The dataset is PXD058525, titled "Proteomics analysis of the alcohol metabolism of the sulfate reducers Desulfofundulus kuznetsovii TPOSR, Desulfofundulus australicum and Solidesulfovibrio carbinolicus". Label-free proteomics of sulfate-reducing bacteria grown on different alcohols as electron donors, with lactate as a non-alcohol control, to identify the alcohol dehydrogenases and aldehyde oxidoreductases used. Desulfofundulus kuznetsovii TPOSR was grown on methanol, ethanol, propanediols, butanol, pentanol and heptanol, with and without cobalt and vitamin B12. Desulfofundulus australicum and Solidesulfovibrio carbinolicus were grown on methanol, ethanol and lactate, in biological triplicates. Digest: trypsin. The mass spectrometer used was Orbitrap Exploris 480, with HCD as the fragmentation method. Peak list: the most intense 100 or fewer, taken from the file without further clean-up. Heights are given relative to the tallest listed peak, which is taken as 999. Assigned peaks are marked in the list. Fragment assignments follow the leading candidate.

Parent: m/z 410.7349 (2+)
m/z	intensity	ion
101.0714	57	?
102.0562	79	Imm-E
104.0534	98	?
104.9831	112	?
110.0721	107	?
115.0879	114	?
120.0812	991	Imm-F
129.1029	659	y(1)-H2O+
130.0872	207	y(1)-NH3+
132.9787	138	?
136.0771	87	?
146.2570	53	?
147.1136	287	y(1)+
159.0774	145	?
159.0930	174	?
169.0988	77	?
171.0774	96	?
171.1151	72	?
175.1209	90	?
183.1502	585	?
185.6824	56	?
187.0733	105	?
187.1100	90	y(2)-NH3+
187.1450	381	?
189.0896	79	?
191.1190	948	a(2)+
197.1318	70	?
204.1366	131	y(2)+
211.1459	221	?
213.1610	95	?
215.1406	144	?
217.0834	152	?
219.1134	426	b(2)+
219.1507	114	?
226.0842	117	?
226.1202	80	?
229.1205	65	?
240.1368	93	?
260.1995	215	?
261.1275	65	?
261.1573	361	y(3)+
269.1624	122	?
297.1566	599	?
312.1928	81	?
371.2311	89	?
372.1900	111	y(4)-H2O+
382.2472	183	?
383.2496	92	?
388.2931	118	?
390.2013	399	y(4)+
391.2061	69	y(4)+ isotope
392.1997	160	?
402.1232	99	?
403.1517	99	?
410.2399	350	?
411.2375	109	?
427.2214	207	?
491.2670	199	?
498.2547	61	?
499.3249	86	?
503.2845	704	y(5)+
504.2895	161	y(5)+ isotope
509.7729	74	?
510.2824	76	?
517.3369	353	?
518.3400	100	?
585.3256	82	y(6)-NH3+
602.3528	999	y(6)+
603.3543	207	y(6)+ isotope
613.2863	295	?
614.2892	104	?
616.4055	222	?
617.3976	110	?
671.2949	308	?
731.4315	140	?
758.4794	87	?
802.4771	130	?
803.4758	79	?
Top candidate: AFVLEGGK
Posterior probability: 99%
Mods: none | Elemental formula: C38H61N9O11 | Calculated mass: 819.4491 Da | Mass error: +7.5 ppm | Intensity explained: 44% | Source protein: DUF4198 domain-containing protein (C3Y92_17885, A0A4P6HQF3) | Residues: 66-73 | Measured neutral mass: 819.455 Da